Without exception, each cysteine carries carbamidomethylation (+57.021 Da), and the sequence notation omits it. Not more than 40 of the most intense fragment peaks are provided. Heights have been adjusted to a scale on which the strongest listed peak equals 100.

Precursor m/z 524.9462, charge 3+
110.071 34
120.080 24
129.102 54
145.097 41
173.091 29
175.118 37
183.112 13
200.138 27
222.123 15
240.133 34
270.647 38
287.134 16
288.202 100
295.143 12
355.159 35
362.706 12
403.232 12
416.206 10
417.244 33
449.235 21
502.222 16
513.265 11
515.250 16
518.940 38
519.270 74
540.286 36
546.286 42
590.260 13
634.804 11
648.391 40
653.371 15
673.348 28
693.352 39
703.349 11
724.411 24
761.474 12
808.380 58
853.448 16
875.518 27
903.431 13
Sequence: QVHNQLEALHDLR (firm)
Mods: none; Formula: C67H109N23O21; Mass error: -0.0 ppm; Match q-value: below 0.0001
Labelled peaks: 110.071 is immonium H; 175.118 is y1; 200.138 is a2; 270.647 is y4^2; 288.202 is y2; 295.143 is b5-H2O^2; 362.706 is y6^2; 403.232 is y3; 416.206 is b7-H2O^2; 449.235 is y11^3; 518.940 is precursor-H2O^3; 519.270 is precursor-NH3^3; 540.286 is y4; 590.260 is b5-NH3; 634.804 is b11-NH3^2; 653.371 is y5; 673.348 is y11^2; 703.349 is b6-NH3; 724.411 is y6; 853.448 is y7; 903.431 is b8-NH3
Probable second peptide in the scan: TANITLSVTK (2+), giving 173.091 is b2; 287.134 is b3; 648.391 is y6; 761.474 is y7; 875.518 is y8

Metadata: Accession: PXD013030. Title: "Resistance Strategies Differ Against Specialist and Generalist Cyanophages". Conditions of this sample: organism: Synechococcus; treatment: cyanophage infection. Proteins were cut into peptides with trypsin. MS2 spectra: HCD, acquired on Q Exactive.